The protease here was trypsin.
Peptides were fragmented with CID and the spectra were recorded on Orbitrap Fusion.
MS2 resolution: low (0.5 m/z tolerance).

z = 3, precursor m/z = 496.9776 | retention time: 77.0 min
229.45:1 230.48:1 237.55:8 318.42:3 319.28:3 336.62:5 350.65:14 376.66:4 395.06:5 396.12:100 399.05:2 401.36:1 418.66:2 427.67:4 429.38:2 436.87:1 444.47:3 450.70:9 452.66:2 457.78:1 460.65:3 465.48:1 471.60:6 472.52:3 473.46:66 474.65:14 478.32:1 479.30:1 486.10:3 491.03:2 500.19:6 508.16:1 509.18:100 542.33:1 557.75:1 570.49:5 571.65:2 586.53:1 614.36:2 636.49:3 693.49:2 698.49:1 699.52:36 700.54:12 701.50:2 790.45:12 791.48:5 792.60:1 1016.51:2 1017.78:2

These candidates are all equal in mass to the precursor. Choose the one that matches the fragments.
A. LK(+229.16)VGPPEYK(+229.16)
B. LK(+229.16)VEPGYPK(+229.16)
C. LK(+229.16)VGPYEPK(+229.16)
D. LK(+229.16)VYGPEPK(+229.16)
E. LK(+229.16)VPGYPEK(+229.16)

It is B, LK(+229.16)VEPGYPK(+229.16). Match counts for b and y ions: 5 for A, 18 for B, 10 for C, 14 for D and 6 for E.

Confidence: 99%
Explained peaks: 237.55 y(2)++, 350.65 b(4)++, 396.12 y(5)++, 399.05 b(5)++, 427.67 b(6)++, 460.65 y(6)++, 471.60 b(2), 473.46 y(2), 474.65 y(2) M+1, 509.18 b(7)++, 570.49 b(3), 571.65 b(3) M+1, 636.49 y(3), 699.52 b(4), 700.54 b(4) M+1, 790.45 y(5), 791.48 y(5) M+1, 1016.51 b(7)